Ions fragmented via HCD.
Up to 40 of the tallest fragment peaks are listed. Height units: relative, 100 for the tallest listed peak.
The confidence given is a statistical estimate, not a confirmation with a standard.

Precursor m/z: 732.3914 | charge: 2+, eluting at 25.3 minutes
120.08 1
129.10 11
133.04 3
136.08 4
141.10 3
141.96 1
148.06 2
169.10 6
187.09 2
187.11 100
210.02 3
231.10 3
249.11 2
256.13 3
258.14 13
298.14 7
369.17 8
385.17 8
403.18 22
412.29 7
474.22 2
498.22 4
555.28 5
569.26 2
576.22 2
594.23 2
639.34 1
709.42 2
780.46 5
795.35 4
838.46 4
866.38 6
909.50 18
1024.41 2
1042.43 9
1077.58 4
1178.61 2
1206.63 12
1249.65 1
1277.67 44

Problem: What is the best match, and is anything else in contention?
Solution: KVLAPAEEAPAEAPA
How sure: almost certain

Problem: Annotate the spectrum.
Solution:
y2-18	169.10
y2	187.11
y3	258.14
int. PAE	298.14
y4-18	369.17
b4	412.29
int. PAEEA	498.22
y6	555.28
b13^2+	639.34
b7	709.42
b8	838.46
y9-18	866.38
b9	909.50
b11	1077.58
b12	1206.63
b13	1277.67

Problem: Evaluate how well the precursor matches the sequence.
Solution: Theoretical m/z = 732.3907, thus error = +1.0 ppm.

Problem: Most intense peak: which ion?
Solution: The peak at m/z 187.11 is assigned to y2, which represents the last 2 residues (PA), charge 1+.

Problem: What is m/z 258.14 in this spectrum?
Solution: For m/z 258.14, the assignment is y3: the last 3 residues (APA), charge 1+.

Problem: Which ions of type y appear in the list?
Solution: y2, y3 and y6.